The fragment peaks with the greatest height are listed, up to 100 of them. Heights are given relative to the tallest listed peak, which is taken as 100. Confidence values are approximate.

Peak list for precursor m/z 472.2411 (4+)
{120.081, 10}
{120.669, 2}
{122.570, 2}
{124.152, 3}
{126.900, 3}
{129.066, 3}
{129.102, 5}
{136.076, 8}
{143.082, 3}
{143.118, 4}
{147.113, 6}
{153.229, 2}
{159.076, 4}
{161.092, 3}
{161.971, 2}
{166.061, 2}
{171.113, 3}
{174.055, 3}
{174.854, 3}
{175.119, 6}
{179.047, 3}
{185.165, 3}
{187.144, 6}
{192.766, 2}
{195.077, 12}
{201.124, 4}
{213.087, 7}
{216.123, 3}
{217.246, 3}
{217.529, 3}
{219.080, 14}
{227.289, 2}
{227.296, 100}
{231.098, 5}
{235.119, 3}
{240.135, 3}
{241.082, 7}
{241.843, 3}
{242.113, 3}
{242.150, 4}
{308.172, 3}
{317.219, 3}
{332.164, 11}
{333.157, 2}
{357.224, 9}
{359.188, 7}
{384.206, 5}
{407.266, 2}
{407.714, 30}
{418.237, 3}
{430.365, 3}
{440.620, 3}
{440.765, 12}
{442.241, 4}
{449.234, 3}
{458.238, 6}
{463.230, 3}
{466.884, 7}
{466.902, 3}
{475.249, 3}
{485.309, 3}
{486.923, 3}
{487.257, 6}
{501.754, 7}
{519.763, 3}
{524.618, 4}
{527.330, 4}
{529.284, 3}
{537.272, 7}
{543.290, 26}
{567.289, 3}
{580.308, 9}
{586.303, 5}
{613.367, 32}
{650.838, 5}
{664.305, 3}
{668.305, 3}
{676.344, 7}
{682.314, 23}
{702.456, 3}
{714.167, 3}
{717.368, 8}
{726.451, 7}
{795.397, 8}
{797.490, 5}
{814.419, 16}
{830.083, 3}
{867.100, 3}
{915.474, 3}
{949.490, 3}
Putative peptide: EQ[+0.9840]GLRDIASTPHELYR
Confidence: probable, 90%
PTMs: deamidation on Q2; Chemical formula: C81H128N24O28; Calculated mass: 1884.9330 Da; Precursor mass error: +1.2 ppm; Intensity explained: 32%; Bonds covered: 9 of 15; Taxon: Homo sapiens; Precursor neutral mass: 1884.935 Da; Order taken from the database: G3-I7, E13-Y15
Peak labels: 407.714 = y_6^2+ | 543.290 = y_14^3+ | 682.314 = b_6-H2O | 814.419 = y_6 | 580.308 = y_4 | 795.397 = b_7-H2O | 717.368 = y_5 | 136.076 = imm. Y | 241.082 = b_2-H2O | 501.754 = y_8^2+ | 359.188 = y_5^2+ | 537.272 = y_9^2+ | 458.238 = y_7^2+ | 175.119 = y_1 | 586.303 = y_15^3+ | 231.098 = a_2 | 442.241 = internal GLRD | 449.234 = y_7-H2O^2+ | 567.289 = b_5-H2O | 915.474 = y_7

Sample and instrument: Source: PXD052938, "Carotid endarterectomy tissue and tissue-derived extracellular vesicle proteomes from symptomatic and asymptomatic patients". The specimen is from Homo sapiens. Digestion enzyme: trypsin. How were the spectra acquired? On Orbitrap Exploris 480, using HCD.